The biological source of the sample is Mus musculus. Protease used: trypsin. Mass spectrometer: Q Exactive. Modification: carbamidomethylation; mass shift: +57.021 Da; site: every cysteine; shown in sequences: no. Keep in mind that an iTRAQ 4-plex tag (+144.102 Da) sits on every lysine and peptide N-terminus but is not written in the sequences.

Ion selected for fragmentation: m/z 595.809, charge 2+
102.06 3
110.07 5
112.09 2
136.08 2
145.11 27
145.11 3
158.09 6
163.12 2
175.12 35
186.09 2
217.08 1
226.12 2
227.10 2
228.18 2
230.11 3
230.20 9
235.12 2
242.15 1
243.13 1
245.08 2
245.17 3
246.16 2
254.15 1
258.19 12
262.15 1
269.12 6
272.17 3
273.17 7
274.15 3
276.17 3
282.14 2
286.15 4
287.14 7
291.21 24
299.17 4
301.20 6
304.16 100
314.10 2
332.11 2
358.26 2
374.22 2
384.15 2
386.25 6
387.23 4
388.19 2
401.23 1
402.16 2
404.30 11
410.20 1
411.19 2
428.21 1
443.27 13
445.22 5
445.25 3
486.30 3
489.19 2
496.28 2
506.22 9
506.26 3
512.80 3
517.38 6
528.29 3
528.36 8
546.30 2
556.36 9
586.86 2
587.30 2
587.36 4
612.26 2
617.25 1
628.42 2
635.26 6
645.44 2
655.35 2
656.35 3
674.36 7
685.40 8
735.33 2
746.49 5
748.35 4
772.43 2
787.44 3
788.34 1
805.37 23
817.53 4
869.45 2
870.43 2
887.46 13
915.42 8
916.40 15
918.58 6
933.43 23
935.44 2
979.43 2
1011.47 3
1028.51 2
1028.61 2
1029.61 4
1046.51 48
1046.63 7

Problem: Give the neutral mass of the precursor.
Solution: The m/z less the proton mass (1.00728), all multiplied by 2, is 1189.603 Da.

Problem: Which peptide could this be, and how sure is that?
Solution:
1) LQGLESDER, very high, 99%

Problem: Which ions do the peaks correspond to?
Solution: y1 = 175.12 | y2 = 304.16 | y4 = 506.22 | y5 = 635.26 | y6 = 748.35 | y7 = 805.37 | y8 = 933.43 | b1 = 258.19 | b2 = 386.25 | b3 = 443.27 | b4 = 556.36 | b5 = 685.40 | b6 = 772.43 | b7 = 887.46 | y1-NH3 = 158.09 | y2-H2O = 286.15 | y2-NH3 = 287.14 | y3-NH3 = 402.16 | y4-NH3 = 489.19 | y5-H2O = 617.25 | y7-NH3 = 788.34 | y8-H2O = 915.42 | y8-NH3 = 916.40 | b7-H2O = 869.45 | b7-NH3 = 870.43 | a1 = 230.20 | a2 = 358.26 | a4 = 528.36 | prec-NH3++ = 587.30 | internal QG = 186.09 | internal ES = 217.08 | internal LE = 243.13 | internal DE = 245.08 | internal QGL = 299.17 | internal ESD-H2O = 314.10 | internal ESD = 332.11 | internal QGLE = 428.21 | immonium E = 102.06 | immonium R-NH3 = 112.09 | tag ion = 145.11

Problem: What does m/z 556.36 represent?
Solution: m/z 556.36, ion b4, the first 4 residues (LQGL), charge 1+.

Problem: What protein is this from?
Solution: Peroxiredoxin-4 (Prdx4, O08807), residues 38 to 46.